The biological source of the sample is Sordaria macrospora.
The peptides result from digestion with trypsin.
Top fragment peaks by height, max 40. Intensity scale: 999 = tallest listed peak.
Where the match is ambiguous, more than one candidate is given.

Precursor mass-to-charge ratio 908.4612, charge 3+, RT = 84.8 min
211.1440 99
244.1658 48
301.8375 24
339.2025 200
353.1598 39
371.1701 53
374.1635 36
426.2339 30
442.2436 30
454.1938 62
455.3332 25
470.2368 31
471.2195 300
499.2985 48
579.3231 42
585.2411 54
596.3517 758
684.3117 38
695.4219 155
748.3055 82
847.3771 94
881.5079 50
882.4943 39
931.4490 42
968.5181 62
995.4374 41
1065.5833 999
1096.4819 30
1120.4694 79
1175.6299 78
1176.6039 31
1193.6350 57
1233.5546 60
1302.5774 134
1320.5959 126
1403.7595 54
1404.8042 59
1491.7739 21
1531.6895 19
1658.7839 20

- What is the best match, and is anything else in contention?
  1. YPNC[+57.0215]NVVGTDISPIQPSWVPPNLR	99%

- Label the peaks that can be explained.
  1065.5833: y9
596.3517: y5
339.2025: internal PIQ
695.4219: y6
1302.5774: b12-H2O
1320.5959: b12
211.1440: internal PI
847.3771: b7
748.3055: b6
1120.4694: b10
1175.6299: y10-H2O
968.5181: y8
1233.5546: b11
1193.6350: y10
585.2411: internal PNC[+57.0215]NV
1403.7595: y12
371.1701: internal PSW
881.5079: y7
499.2985: y4
579.3231: y5-NH3
353.1598: internal PSW-H2O
684.3117: internal PNC[+57.0215]NVV
1176.6039: y10-NH3
470.2368: internal PSWV
426.2339: internal SPIQ
1658.7839: b15

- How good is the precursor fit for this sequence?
  The error is +3.0 ppm, given a calculated m/z of 908.4585.